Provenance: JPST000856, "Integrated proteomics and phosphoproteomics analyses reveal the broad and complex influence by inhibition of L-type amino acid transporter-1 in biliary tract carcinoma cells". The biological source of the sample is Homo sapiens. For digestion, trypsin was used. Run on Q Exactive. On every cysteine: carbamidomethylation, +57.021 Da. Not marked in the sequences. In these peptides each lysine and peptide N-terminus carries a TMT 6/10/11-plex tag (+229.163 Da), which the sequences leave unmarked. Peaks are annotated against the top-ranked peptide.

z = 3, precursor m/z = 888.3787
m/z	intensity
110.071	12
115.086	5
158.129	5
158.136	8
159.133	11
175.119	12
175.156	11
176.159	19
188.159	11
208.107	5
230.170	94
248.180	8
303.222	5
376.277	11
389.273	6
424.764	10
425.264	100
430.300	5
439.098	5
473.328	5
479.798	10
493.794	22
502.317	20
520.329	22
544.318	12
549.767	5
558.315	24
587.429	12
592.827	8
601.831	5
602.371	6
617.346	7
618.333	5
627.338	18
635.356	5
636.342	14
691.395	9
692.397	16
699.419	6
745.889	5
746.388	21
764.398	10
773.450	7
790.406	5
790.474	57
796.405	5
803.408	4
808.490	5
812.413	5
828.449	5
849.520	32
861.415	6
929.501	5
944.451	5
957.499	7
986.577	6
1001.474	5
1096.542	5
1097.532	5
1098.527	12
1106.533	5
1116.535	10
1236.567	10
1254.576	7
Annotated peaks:
520.329 y3+
635.356 y4+
764.398 y5+
587.429 b1+
849.520 b3+
425.264 b3++
986.577 b4+
493.794 b4++
558.315 b5++
502.317 y3-H2O+
617.346 y4-H2O+
618.333 y4-NH3+
746.388 y5-H2O+
861.415 y6-H2O+
1116.535 y9-H3PO4+
592.827 b6-H3PO4++
110.071 immonium H
230.170 tag ion
Rank 1: KFDHES(ph)S(ph)PGT(ph)DEDKSG
Confidence in the match: 75%
Close rivals: none